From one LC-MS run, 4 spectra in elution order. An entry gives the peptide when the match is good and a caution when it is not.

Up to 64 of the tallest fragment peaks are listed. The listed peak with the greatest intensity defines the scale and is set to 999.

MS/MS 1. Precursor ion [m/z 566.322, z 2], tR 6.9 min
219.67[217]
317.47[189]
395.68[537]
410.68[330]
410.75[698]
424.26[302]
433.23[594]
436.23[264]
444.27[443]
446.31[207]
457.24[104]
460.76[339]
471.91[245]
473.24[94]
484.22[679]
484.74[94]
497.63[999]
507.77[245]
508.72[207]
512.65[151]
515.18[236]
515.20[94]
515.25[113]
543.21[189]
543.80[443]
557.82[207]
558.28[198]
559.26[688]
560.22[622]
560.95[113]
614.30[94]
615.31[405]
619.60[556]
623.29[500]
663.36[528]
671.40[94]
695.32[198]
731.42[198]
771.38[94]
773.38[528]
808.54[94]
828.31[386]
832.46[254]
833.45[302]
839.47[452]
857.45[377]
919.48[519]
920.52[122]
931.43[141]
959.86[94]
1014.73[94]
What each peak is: none
Match: no reliable match

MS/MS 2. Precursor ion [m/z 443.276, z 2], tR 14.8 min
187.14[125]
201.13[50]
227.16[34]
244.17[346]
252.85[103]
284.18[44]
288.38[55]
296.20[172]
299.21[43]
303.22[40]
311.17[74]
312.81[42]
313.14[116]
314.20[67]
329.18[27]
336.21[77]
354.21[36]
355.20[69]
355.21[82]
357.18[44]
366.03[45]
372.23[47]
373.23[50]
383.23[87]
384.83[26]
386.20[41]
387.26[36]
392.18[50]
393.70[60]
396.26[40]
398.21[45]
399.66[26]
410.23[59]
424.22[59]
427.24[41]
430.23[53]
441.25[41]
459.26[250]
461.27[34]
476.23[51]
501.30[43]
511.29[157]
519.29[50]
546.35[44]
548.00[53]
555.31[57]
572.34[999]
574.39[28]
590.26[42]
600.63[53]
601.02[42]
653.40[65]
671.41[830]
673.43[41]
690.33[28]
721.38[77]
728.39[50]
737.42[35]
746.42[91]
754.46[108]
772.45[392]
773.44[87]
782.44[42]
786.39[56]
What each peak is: y4 (459.26), y5 (572.34), y7 (772.45), b2 (201.13), b7 (754.46), b3-H2O (296.20)
Match: ISLLMPVL (confidence 65%)

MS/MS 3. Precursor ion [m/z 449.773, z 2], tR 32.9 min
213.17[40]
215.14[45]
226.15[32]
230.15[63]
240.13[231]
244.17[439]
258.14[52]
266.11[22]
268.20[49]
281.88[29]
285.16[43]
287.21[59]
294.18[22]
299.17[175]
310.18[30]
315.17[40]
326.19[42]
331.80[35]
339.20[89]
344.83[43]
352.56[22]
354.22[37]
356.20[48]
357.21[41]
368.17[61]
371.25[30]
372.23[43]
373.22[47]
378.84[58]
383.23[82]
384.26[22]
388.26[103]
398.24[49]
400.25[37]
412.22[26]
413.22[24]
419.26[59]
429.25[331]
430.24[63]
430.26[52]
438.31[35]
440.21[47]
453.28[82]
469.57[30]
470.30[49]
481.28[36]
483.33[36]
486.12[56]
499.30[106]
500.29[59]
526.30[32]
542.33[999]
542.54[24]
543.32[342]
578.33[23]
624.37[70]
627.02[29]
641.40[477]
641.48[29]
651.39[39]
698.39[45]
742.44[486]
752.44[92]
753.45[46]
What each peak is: none
Match: unassigned

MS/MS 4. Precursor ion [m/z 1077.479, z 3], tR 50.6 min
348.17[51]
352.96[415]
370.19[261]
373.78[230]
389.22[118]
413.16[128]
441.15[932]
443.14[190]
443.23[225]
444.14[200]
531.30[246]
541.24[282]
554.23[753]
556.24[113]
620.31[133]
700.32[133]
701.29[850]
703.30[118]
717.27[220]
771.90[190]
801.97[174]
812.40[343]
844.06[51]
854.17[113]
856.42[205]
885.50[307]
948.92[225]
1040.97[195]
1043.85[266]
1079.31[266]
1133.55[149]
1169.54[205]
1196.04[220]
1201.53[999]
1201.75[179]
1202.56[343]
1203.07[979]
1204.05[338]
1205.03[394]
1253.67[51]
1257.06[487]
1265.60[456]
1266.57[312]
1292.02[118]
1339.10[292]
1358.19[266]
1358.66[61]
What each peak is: none
Match: no peptide assigned

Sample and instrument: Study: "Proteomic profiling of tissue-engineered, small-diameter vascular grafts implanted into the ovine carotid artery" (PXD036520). The sample derives from Ovis aries. Proteomic profiling of biodegradable small-diameter tissue-engineered vascular grafts explanted from the sheep carotid artery after long-term implantation, to find molecular signatures of graft remodelling or failure. Grafts are compared with intact contralateral carotid arteries from the same animals. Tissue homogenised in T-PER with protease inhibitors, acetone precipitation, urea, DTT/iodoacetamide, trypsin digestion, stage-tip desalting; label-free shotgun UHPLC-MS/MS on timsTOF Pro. enzyme=trypsin. For these measurements the instrument was timsTOF Pro.